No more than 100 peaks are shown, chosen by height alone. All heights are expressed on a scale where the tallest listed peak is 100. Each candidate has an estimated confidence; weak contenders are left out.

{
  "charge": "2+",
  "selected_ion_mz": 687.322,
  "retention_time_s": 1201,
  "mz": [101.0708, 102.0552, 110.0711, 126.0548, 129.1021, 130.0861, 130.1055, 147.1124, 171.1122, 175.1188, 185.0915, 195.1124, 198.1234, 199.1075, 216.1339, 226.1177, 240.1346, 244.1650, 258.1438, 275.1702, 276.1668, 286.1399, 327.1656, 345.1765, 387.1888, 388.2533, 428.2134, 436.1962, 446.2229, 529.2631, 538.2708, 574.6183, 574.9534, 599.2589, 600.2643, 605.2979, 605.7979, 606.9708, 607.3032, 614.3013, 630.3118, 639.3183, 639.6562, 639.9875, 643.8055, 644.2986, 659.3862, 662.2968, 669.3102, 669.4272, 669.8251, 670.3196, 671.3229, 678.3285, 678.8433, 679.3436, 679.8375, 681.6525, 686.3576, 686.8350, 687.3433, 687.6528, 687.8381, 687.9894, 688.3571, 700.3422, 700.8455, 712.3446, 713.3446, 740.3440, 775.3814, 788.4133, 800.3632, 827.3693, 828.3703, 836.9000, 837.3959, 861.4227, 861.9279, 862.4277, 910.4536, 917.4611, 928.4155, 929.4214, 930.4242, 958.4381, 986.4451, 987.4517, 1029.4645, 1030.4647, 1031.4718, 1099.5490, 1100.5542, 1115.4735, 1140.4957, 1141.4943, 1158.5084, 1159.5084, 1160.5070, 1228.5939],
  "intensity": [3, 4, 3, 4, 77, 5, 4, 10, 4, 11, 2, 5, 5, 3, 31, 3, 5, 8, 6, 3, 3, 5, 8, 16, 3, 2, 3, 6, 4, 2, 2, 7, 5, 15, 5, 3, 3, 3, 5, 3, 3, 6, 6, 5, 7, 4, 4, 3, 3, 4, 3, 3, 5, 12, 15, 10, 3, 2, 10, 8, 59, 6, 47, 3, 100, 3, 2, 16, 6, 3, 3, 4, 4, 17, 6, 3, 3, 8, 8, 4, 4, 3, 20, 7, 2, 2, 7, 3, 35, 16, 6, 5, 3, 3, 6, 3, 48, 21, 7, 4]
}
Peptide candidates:
1) SKETTDIYC[+57.0215]TR, 0.99
Mods: carbamidomethylation on C9
Molecular formula: C56H92N16O22S
Calculated monoisotopic mass: 1372.6293 Da
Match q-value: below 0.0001
Source protein: PCI domain-containing protein (100114055, A0A7M7G7B9)
Position in protein: 423-433
Organism: Nasonia vitripennis
Observed mass: 1372.629 Da
Marked peaks: immonium E = 102.0552; y1 = 175.1188; b2-18 = 198.1234; b2-17 = 199.1075; b2 = 216.1339; int KE-18 = 240.1346; int KE = 258.1438; y2 = 276.1668; b3-18 = 327.1656; b3 = 345.1765; b4-18 = 428.2134; y3 = 436.1962; b4 = 446.2229; b5-18 = 529.2631; y4 = 599.2589; y4 isotope = 600.2643; y10^2 = 643.8055; b6 = 662.2968; y5 = 712.3446; y5 isotope = 713.3446; b7 = 775.3814; y6 = 827.3693; y6 isotope = 828.3703; y7 = 928.4155; y7 isotope = 929.4214; y7 2nd isotope = 930.4242; y8 = 1029.4645; y8 isotope = 1030.4647; y8 2nd isotope = 1031.4718; y9-18 = 1140.4957; y9-18 isotope = 1141.4943; y9 = 1158.5084; y9 isotope = 1159.5084; y9 2nd isotope = 1160.5070

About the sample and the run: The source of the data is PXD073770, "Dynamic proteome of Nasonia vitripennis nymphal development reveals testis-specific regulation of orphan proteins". The sample is from Nasonia vitripennis. Protease for the digest: trypsin. Acquisition was done on Q Exactive HF.